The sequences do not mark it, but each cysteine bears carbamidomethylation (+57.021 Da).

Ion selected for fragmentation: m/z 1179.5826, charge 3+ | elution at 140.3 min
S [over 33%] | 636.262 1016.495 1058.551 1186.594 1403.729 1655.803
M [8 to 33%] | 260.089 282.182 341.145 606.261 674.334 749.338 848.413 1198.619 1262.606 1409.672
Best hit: DGSVVAAGPIVDTLTAETLTDTFGM(+15.99)PIVLSSDDGR
Chance of being right: 0.60
Alternative assignments: none of these 0.40
Fragment matches: 260.089 b3 | 341.145 b4-H2O | 636.262 y6 | 749.338 y7 | 848.413 y8 | 1058.551 y10 | 1262.606 y12 | 1409.672 y13

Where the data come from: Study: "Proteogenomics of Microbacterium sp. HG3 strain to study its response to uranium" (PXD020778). organism=Microbacterium sp. Enzyme: trypsin. The data come from Q Exactive HF.